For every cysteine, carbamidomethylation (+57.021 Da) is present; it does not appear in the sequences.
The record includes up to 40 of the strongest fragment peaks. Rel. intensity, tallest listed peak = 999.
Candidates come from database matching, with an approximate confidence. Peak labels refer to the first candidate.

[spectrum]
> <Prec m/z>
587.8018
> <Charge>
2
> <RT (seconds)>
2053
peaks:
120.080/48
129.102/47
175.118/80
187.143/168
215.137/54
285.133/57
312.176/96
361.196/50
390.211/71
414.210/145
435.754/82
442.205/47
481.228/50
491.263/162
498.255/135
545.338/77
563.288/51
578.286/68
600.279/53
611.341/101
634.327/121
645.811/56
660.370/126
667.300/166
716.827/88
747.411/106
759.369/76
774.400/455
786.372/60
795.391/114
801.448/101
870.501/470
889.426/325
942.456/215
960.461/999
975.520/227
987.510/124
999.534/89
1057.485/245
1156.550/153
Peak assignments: {"175.118": "y1+", "361.196": "y2+", "498.255": "y3+", "611.341": "y4+", "774.400": "y5+", "889.426": "y6+", "960.461": "y7+", "215.137": "b2+", "481.228": "y3-NH3+", "942.456": "y7-H2O+", "187.143": "a2+", "414.210": "internal-YIH"}
What it could be:
- TLADYIHWR, 99%
Mods: none
Precursor mass error: -3.4 ppm
Protein: Uncharacterized protein (PPAR00522_LOCUS21113, A0A7S0VJV3)
Location: 4-12
Neutral mass: 1173.589 Da
Residues the ladder does not order: T1-L2
Probable co-eluting peptide: WGDSGVVDFKEEFSR (3+, m/z 586.61): y5+ 667.300, y6+ 795.391, y8+ 1057.485, y9+ 1156.550

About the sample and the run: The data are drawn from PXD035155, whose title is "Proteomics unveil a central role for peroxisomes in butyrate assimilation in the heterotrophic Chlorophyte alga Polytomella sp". In terms of species, the sample is from Polytomella sp. SAG 198.80. The sample: strain: SAG 198.80; material: cells; medium: HAP medium with acetate (1 gC/L); time: exponential growth phase. Proteins were cut into peptides with trypsin. The mass spectrometer was Q Exactive HF.